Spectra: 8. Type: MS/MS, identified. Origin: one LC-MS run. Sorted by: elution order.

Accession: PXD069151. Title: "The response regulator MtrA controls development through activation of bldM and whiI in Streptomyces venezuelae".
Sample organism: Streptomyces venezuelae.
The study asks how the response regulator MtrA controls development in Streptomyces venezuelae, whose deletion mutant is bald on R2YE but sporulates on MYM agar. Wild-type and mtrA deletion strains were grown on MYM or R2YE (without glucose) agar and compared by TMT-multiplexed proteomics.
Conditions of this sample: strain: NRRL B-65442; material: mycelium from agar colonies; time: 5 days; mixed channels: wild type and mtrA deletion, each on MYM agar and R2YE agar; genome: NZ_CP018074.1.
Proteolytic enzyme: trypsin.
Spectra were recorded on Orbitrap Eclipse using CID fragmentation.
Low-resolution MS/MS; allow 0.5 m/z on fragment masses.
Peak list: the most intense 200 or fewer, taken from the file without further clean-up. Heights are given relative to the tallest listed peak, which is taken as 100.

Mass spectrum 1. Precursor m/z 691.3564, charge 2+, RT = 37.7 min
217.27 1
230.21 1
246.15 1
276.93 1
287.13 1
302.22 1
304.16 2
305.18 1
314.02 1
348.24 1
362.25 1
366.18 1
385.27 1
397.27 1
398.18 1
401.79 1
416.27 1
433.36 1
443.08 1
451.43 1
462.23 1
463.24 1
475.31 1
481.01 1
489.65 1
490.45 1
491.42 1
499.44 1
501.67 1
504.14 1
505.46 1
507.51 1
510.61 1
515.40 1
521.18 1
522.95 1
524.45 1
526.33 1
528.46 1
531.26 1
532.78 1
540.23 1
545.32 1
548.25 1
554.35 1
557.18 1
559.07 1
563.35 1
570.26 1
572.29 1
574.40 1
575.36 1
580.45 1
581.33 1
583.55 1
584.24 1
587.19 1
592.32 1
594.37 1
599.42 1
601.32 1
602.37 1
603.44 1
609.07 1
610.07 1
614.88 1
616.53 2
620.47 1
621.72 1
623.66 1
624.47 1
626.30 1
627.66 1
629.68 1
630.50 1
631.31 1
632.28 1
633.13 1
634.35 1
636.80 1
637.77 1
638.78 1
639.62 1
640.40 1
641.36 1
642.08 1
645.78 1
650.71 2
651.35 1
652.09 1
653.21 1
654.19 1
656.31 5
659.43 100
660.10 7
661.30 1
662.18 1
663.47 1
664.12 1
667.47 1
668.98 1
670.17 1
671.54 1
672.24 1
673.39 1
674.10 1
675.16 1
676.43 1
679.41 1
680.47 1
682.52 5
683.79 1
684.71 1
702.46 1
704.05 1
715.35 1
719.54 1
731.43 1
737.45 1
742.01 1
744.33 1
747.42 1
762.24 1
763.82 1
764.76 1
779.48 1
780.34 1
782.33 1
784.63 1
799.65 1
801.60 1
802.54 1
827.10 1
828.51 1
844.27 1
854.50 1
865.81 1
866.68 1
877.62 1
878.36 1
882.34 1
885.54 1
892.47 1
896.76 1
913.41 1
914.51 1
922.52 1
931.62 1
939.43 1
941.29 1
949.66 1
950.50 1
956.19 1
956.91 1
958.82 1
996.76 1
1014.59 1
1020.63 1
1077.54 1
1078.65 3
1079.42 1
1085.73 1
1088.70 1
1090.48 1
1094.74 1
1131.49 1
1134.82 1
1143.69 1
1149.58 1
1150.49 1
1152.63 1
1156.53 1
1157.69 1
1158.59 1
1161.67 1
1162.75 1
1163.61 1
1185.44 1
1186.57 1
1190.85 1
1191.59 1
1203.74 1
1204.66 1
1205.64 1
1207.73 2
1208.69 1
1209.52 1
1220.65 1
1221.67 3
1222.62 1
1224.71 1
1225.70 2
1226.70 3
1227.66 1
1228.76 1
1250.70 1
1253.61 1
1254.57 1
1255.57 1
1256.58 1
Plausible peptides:
  [TMTpro]-GQIQAM[Oxidation]EER	highly likely
Assignments: b(7) 1078.65, parent-H2O++ 682.52

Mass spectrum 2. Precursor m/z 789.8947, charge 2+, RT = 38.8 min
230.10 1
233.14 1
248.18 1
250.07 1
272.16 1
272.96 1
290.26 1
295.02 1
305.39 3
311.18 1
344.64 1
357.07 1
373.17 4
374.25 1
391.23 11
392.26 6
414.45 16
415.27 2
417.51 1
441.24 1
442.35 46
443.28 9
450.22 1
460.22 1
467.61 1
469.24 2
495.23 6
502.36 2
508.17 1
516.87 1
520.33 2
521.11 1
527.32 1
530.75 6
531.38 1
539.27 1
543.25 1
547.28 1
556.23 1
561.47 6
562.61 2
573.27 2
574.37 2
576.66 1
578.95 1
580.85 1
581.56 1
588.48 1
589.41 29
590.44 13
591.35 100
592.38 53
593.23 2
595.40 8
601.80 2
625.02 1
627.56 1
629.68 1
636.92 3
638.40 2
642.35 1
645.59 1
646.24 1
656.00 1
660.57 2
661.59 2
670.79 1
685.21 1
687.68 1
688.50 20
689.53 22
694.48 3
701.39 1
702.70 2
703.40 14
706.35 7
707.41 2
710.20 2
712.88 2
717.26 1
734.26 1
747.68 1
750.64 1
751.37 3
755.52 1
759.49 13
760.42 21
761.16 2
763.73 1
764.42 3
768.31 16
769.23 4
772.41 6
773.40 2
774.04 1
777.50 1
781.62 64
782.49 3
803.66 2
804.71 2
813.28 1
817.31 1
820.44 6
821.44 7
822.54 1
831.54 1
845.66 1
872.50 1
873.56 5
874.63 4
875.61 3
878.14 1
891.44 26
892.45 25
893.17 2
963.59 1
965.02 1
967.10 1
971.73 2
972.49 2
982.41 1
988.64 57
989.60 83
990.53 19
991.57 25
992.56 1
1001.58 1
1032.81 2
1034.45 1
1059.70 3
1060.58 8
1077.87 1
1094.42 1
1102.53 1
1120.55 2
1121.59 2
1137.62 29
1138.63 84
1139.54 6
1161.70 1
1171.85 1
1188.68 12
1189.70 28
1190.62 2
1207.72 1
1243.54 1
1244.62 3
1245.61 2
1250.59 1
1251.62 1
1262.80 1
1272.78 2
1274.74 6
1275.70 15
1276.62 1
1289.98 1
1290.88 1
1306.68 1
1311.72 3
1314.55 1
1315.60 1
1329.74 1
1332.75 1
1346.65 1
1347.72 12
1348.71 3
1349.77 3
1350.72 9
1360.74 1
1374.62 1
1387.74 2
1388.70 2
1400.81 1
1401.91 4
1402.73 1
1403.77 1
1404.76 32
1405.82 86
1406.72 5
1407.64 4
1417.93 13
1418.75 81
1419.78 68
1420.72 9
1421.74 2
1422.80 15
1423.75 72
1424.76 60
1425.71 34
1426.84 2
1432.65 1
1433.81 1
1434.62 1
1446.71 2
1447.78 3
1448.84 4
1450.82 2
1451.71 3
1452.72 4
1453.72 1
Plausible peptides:
  [TMTpro]-HFVANDAETDR	almost certain
Assignments: y(3) 391.23, y(4) 520.33, y(5) 591.35, y(6) 706.35, y(7) 820.44, y(8) 891.44, y(9) 990.53, y(10) 1137.62, b(1) 442.35, b(2) 589.41, b(3) 688.50, b(4) 759.49, b(5) 873.56, b(6) 988.64, b(7) 1059.70, b(8) 1188.68, b(10) 1404.76, y(3)-H2O 373.17, y(10)-NH3 1120.55, b(10)-NH3 1387.74, a(1) 414.45, a(2) 561.47, a(3) 660.57, b(1) isotope 443.28, b(2) isotope 590.44, y(6) isotope 707.41, y(10)-NH3 isotope 1121.59, b(10)-NH3 isotope 1388.70

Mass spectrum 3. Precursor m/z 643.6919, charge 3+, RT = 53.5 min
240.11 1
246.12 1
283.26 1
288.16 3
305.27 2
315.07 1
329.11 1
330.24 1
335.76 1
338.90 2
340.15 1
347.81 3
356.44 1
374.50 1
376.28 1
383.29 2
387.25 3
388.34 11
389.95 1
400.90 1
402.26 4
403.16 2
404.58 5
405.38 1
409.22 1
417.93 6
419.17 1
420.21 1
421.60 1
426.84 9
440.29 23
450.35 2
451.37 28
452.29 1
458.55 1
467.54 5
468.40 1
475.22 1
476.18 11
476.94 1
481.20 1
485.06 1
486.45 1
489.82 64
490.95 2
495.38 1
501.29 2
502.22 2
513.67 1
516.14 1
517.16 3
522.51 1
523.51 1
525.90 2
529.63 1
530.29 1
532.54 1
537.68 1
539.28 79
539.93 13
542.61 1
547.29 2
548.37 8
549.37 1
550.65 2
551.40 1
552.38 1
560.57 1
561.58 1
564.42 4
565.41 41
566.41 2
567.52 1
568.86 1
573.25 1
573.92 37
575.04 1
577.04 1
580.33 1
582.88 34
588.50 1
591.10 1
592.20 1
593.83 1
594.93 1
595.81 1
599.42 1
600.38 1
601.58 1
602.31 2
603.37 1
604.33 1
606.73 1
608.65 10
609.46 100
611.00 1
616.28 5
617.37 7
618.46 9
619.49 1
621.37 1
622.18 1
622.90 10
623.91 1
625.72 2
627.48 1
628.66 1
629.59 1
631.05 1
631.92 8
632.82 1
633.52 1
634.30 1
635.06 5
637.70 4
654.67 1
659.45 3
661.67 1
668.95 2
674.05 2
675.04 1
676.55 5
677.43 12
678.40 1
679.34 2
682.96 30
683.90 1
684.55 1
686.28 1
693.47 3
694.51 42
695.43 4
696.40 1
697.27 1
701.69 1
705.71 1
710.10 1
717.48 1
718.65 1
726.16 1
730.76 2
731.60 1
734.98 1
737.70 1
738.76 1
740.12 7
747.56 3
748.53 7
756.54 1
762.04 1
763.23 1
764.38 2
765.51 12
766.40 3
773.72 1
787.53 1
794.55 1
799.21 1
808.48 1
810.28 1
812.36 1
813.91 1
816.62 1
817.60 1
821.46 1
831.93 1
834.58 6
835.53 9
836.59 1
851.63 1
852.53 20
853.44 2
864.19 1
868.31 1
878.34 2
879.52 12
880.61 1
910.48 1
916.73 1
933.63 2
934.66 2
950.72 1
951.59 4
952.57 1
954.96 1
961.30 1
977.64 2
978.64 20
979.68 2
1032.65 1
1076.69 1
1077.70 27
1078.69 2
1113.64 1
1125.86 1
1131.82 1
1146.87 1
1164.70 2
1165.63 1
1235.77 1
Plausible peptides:
  [TMTpro]-VM[Oxidation]QEAVVSAENK[TMTpro]	almost certain
Assignments: y(1) 451.37, y(2) 565.41, y(3) 694.51, y(3)++ 347.81, y(4) 765.51, y(4)++ 383.29, y(5) 852.53, y(5)++ 426.84, y(6) 951.59, y(6)++ 476.18, y(7)++ 525.90, b(3) 679.34, b(5) 879.52, b(5)++ 440.29, b(6) 978.64, b(6)++ 489.82, b(7) 1077.70, b(7)++ 539.28, b(8) 1164.70, b(8)++ 582.88, b(9)++ 618.46, b(10)++ 682.96, b(11)++ 740.12, y(2)-NH3 548.37, y(3)-H2O 676.55, y(3)-NH3 677.43, y(4)-H2O 747.56, y(4)-NH3 748.53, y(5)-H2O 834.58, y(5)-NH3 835.53, b(8)-H2O++ 573.92, b(9)-H2O++ 609.46, b(10)-H2O++ 674.05, y(1) isotope 452.29, y(2)-NH3 isotope 549.37, y(2) isotope 566.41, y(3)-NH3 isotope 678.40, y(3) isotope 695.43, y(4) isotope 766.40, y(5)-NH3 isotope 836.59, y(5) isotope 853.44, b(5) isotope 880.61, y(6) isotope 952.57, b(6) isotope 979.68, b(7) isotope 1078.69, b(8) isotope 1165.63

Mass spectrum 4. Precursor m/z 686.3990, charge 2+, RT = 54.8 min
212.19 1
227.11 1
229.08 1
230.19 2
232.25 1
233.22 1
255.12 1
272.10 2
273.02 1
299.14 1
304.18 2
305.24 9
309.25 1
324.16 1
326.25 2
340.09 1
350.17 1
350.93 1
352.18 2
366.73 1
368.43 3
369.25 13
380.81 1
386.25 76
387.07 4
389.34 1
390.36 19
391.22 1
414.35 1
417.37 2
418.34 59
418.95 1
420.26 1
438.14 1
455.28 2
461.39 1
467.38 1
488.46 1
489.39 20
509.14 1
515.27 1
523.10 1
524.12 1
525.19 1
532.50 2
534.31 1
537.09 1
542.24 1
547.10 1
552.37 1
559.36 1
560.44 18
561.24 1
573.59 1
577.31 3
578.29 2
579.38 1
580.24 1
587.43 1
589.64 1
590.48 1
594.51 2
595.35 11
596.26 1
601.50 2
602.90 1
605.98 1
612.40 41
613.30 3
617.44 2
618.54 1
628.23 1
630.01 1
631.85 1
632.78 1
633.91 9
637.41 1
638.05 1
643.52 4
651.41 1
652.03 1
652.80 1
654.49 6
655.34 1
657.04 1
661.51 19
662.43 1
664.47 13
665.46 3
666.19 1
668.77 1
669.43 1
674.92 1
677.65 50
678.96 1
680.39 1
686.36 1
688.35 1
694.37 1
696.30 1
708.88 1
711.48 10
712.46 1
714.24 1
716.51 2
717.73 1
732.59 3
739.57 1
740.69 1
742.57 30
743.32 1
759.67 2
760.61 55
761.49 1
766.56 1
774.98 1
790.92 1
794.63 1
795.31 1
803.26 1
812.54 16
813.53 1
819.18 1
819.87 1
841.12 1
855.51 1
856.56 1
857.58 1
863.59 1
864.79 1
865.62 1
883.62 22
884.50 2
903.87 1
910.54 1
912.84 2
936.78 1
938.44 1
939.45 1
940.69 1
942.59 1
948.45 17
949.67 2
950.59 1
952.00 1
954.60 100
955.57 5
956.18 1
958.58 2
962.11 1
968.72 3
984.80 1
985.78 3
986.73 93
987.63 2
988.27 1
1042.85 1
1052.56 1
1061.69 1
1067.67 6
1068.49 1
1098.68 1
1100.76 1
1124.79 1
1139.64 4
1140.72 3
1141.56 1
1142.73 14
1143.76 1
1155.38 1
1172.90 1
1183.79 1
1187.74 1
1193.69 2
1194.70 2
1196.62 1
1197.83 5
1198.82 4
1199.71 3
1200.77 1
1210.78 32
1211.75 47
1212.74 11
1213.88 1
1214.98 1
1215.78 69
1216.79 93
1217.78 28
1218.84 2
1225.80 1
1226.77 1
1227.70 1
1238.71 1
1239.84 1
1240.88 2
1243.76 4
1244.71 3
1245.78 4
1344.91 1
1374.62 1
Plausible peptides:
  [TMTpro]-IAATVPEPNR	almost certain
Assignments: y(3) 386.25, y(5) 612.40, y(6) 711.48, y(7) 812.54, y(8) 883.62, y(9) 954.60, b(1) 418.34, b(2) 489.39, b(3) 560.44, b(4) 661.51, b(5) 760.61, b(7) 986.73, b(9) 1197.83, y(3)-H2O 368.43, y(3)-NH3 369.25, y(5)-NH3 595.35, b(4)-H2O 643.52, b(5)-H2O 742.57, b(7)-H2O 968.72, a(1) 390.36, a(5) 732.59, a(7) 958.58, parent-H2O++ 677.65, y(3) isotope 387.07, b(3) isotope 561.24, y(5)-NH3 isotope 596.26, y(5) isotope 613.30, b(4) isotope 662.43, y(6) isotope 712.46, b(5) isotope 761.49, y(7) isotope 813.53, y(8) isotope 884.50, y(9) isotope 955.57, b(7) isotope 987.63, b(9) isotope 1198.82

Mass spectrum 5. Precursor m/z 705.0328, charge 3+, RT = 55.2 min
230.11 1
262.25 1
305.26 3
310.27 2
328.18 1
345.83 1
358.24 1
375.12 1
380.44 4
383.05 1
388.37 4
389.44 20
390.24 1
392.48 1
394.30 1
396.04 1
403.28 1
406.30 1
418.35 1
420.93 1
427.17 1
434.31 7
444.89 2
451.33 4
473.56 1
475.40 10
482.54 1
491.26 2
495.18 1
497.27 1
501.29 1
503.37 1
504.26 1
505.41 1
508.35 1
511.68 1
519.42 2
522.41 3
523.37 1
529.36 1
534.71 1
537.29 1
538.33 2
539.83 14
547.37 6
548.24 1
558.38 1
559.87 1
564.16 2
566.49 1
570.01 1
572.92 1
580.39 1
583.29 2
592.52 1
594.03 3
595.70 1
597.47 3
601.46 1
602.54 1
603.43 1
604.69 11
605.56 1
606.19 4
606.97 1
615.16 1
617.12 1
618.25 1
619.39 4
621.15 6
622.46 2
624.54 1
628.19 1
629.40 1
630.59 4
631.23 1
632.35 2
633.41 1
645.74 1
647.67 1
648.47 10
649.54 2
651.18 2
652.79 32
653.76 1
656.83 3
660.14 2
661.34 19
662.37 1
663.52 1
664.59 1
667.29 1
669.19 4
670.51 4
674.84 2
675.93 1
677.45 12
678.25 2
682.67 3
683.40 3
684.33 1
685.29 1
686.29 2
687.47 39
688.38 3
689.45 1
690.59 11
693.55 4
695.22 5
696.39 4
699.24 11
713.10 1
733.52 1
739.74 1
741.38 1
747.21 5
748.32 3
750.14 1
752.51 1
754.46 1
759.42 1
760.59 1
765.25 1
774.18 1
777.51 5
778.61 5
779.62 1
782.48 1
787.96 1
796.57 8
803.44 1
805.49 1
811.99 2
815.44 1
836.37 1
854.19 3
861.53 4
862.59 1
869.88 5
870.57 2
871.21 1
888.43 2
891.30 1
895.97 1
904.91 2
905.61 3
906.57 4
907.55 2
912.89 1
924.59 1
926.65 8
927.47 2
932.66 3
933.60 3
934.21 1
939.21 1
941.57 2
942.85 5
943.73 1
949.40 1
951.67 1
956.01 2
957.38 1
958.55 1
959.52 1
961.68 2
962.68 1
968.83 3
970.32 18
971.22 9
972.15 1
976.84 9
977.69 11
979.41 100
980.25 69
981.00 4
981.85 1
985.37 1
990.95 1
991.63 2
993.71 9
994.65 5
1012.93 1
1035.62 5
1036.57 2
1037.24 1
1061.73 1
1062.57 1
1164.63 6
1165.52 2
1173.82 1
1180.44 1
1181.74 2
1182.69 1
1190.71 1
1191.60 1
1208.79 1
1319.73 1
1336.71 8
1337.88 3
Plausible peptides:
  [TMTpro]-SVQASEEEGDRVFLSR	almost certain
Assignments: y(4) 522.41, y(9)++ 539.83, y(10)++ 604.69, y(14)++ 811.99, b(3) 619.39, b(4) 690.59, b(6) 906.57, b(7) 1035.62, b(8) 1164.63, b(12)++ 796.57, b(14)++ 926.65, b(15)++ 970.32, y(6)++ or b(5)++ 389.44, y(8)++ or y(12)+++ 475.40, parent-H2O+++ 699.24, y(4) isotope 523.37, b(6) isotope 907.55, b(7) isotope 1036.57, b(8) isotope 1165.52

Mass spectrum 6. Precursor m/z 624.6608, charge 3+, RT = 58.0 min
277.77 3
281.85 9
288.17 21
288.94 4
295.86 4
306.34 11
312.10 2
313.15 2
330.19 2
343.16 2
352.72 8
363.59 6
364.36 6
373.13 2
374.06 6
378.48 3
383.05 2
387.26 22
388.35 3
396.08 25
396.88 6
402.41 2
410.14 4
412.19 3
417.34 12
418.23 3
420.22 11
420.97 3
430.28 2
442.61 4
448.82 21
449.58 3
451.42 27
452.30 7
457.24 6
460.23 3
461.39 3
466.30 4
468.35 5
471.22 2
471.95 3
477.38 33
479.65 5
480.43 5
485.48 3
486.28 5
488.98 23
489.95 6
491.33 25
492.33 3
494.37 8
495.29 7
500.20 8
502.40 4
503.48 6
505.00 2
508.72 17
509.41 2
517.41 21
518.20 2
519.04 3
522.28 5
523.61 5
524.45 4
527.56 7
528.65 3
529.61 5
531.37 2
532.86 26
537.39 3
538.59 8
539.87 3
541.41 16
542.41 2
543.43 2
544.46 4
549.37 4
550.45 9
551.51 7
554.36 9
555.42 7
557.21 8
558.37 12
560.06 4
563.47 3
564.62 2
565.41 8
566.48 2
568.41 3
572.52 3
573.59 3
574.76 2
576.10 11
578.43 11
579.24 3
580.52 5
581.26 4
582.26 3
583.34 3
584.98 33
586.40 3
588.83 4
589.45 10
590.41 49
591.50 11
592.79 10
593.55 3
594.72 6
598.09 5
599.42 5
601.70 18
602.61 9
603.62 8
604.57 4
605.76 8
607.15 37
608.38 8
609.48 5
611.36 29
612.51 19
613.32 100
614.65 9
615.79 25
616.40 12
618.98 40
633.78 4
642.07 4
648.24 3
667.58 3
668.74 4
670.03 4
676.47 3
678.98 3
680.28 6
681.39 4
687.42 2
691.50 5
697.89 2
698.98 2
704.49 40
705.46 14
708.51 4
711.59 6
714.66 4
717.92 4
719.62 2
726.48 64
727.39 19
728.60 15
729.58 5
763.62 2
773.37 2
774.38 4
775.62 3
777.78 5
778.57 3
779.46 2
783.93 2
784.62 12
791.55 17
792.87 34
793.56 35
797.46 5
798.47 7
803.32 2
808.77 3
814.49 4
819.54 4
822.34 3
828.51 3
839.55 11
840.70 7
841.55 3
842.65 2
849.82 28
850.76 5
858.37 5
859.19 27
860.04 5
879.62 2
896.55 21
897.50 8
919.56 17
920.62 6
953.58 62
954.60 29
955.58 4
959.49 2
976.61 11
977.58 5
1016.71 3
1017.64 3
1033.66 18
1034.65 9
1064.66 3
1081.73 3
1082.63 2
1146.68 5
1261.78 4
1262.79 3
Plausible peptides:
  [TMTpro]-WVNSQGGIDGHELR	almost certain
Assignments: y(2) 288.17, y(3) 417.34, y(4) 554.36, y(5) 611.36, y(5)++ 306.34, y(6) 726.48, y(7) 839.55, y(7)++ 420.22, y(8) 896.55, y(8)++ 448.82, y(9) 953.58, y(9)++ 477.38, y(10)++ 541.41, y(11)++ 584.98, b(1) 491.33, b(2) 590.41, b(3) 704.49, b(4) 791.55, b(5) 919.56, b(6) 976.61, b(7) 1033.66, b(7)++ 517.41, b(8) 1146.68, b(9) 1261.78, b(12)++ 792.87, b(13)++ 849.82, parent-H2O+++ 618.98, y(3) isotope 418.23, b(1) isotope 492.33, b(2) isotope 591.50, b(3) isotope 705.46, y(6) isotope 727.39, y(7) isotope 840.70, y(8) isotope 897.50, b(5) isotope 920.62, y(9) isotope 954.60, b(6) isotope 977.58, b(7) isotope 1034.65, b(9) isotope 1262.79

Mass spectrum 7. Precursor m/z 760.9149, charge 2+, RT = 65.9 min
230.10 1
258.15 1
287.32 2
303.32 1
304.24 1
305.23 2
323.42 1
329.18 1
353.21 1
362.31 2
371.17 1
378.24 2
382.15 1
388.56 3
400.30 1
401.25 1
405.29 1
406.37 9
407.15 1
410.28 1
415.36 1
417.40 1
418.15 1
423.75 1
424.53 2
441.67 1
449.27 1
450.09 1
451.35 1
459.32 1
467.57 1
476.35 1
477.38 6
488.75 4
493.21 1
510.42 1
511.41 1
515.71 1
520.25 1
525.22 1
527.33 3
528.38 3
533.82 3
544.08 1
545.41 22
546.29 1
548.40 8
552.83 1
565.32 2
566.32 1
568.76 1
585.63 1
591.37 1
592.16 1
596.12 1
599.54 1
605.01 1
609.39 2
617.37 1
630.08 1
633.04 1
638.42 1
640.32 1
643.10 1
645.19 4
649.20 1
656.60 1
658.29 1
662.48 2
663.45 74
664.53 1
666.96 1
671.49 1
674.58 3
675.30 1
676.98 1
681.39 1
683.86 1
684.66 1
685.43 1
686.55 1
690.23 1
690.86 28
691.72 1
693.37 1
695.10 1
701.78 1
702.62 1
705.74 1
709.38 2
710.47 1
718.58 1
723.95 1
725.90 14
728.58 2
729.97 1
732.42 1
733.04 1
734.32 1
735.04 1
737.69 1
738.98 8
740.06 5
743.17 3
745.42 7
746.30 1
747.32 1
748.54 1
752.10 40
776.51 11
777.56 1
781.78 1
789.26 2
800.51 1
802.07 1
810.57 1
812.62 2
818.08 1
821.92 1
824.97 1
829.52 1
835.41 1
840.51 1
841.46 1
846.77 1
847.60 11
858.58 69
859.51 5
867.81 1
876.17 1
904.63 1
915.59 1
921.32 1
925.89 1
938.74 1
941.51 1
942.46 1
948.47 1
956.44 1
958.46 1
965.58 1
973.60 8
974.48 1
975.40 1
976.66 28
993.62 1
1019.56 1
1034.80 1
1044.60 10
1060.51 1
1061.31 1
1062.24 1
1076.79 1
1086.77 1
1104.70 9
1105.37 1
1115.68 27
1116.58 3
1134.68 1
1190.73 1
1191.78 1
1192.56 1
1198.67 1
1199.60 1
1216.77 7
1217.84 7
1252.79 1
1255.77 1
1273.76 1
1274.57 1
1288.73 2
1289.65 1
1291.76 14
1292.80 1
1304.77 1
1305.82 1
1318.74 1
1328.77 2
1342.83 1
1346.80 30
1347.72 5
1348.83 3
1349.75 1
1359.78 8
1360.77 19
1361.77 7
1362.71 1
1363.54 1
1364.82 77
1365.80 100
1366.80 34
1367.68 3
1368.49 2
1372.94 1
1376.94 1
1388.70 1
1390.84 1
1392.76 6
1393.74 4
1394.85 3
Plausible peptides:
  [TMTpro]-TAADIAEQLER	almost certain
Assignments: y(4) 545.41, y(5) 674.58, y(6) 745.42, y(7) 858.58, y(8) 973.60, y(9) 1044.60, y(10) 1115.68, b(1) 406.37, b(2) 477.38, b(3) 548.40, b(4) 663.45, b(5) 776.51, b(6) 847.60, b(7) 976.66, b(8) 1104.70, b(9) 1217.84, b(10) 1346.80, y(2)-NH3 287.32, y(4)-H2O 527.33, y(4)-NH3 528.38, parent-H2O++ 752.10, y(4) isotope 546.29, b(4) isotope 664.53, y(6) isotope 746.30, b(5) isotope 777.56, y(7) isotope 859.51, y(8) isotope 974.48, y(10) isotope 1116.58, b(10) isotope 1347.72

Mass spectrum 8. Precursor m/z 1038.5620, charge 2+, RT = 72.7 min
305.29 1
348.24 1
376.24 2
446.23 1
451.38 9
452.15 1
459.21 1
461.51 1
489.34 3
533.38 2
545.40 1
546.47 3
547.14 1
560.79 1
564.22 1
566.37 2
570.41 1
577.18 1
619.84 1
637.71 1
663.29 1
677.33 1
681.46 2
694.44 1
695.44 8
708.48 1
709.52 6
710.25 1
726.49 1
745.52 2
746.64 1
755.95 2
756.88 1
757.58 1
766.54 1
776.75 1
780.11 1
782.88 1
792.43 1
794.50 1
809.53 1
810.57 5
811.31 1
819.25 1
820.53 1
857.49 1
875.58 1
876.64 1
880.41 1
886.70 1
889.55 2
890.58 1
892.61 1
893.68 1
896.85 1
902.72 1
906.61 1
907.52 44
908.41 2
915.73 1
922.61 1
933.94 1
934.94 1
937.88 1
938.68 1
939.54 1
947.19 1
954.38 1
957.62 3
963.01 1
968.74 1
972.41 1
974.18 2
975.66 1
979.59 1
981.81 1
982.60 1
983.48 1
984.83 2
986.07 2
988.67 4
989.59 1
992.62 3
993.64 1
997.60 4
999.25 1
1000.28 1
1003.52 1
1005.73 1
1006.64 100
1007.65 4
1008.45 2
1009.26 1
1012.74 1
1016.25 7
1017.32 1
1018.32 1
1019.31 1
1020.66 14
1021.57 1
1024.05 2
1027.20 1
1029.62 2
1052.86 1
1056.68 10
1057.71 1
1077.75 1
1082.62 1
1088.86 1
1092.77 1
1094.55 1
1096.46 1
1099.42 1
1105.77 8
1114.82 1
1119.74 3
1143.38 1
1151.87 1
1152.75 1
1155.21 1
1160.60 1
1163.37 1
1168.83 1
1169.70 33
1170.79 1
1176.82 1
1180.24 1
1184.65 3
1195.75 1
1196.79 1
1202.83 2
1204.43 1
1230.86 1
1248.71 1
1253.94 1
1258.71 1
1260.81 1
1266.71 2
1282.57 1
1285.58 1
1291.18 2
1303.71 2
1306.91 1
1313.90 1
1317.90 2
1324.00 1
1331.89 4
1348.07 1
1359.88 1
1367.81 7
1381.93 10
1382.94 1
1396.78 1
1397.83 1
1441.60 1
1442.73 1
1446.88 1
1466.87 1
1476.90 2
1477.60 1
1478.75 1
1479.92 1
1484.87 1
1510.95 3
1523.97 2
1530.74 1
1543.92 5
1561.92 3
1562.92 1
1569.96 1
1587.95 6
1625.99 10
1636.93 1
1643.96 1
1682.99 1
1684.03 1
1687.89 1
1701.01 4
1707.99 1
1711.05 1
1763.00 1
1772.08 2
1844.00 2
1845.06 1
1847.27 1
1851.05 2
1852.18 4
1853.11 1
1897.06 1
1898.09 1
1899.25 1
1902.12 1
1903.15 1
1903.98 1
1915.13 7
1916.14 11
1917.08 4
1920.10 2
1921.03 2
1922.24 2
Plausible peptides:
  [TMTpro]-ALGYTM[Oxidation]VLPDEDK[TMTpro]	almost certain
Assignments: y(1) 451.38, y(3) 695.44, y(5) 907.52, y(6) 1020.66, y(7) 1119.74, y(9) 1367.81, y(11) 1587.95, y(12) 1701.01, b(2) 489.34, b(3) 546.47, b(4) 709.52, b(6) 957.62, b(7) 1056.68, b(8) 1169.70, b(10) 1381.93, b(11) 1510.95, b(12) 1625.99, y(5) isotope 908.41, y(6) isotope 1021.57, b(7) isotope 1057.71, b(8) isotope 1170.79, b(10) isotope 1382.94